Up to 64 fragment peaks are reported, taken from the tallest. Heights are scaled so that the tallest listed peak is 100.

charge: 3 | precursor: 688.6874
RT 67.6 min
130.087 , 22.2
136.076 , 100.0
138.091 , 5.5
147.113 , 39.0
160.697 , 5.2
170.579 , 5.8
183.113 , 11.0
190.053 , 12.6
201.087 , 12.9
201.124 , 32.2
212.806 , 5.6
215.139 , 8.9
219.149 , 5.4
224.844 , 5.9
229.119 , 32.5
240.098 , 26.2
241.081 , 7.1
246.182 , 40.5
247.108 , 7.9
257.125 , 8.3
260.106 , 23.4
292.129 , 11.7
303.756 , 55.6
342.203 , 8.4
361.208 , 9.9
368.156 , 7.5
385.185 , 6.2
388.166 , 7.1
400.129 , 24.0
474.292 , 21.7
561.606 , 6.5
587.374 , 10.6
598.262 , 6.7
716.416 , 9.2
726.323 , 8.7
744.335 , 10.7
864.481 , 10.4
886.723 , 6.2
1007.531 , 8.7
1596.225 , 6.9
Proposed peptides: {"EVMQQQLAEYQELLDVK": "90%"}
Formula: C90H146N22O31S
Calculated monoisotopic mass: 2063.0245 Da
Precursor error: +7.7 ppm
Share of listed intensity explained: 66%
Cleavages seen: 9 of 16
Protein: Lamin-B2 (LMNB2, A0A3Q2HU54)
Precursor neutral mass: 2063.040 Da
Order not fixed by the main ion series: E1-V2, M3-Q6, L7-E9, Y10-Q11
Fragment matches:
| m/z | ion |
|---|---|
| 130.087 | y1-17 |
| 136.076 | imm(Y) |
| 147.113 | y1 |
| 201.087 | int AE |
| 201.124 | a2 |
| 229.119 | b2 |
| 246.182 | y2 |
| 257.125 | int QQ |
| 260.106 | int MQ |
| 292.129 | int YQ |
| 342.203 | int LLD |
| 361.208 | y3 |
| 385.185 | int QQQ |
| 388.166 | int MQQ |
| 474.292 | y4 |
| 587.374 | y5 |
| 598.262 | b5-18 |
| 716.416 | y6 |
| 726.323 | b6-18 |
| 744.335 | b6 |
| 1007.531 | y8 |

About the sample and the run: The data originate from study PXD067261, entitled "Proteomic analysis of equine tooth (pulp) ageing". Taxonomy: Equus caballus. Sample details: material: dental pulp of cheek tooth; extract: guanidine hydrochloride extract. Enzyme used for proteolysis: trypsin. Source instrument: Q Exactive HF.